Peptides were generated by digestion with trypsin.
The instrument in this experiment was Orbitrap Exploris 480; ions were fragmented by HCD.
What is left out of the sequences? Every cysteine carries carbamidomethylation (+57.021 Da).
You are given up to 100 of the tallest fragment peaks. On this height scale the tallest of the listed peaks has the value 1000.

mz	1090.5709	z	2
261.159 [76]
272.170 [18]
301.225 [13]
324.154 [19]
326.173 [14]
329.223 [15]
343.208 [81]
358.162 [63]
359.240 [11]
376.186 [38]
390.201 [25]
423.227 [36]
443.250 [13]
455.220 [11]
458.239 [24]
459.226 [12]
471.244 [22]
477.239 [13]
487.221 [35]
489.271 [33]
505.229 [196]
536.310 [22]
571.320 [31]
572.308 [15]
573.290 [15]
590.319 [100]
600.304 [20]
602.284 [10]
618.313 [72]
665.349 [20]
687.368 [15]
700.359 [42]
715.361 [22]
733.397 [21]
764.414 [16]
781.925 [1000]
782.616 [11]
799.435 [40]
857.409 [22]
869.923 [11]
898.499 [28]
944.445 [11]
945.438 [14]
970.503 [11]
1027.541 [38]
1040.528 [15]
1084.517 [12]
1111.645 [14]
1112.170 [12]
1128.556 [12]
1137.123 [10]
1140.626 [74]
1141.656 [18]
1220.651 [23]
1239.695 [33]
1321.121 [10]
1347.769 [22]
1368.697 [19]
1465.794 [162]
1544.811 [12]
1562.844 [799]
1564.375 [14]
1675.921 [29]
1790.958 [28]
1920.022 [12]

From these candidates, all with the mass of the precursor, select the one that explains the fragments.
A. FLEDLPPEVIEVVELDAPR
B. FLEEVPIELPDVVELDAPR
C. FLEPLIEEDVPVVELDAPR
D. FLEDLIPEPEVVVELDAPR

FLEDLPPEVIEVVELDAPR, labeled A. The counts of b and y ions that match are 22 for A, 17 for B, 11 for C and 16 for D.

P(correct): 0.90
Matched peaks: b2 = 261.159; y2 = 272.170; internal PPE = 324.154; internal DLP = 326.173; y3 = 343.208; internal LED = 358.162; b3 = 390.201; internal DLPP = 423.227; y4 = 458.239; internal LEDL = 471.244; b4-H2O = 487.221; b4 = 505.229; internal PPEVI = 536.310; y5 = 571.320; a5 = 590.319; b5-H2O = 600.304; b5 = 618.313; internal PPEVIE = 665.349; a6 = 687.368; y6 = 700.359; b6 = 715.361; y13^2 = 733.397; y14^2 = 781.925; y7 = 799.435; y8 = 898.499; y9 = 1027.541; b9 = 1040.528; y10 = 1140.626; y11 = 1239.695; y13 = 1465.794; y14 = 1562.844; y15 = 1675.921; y16 = 1790.958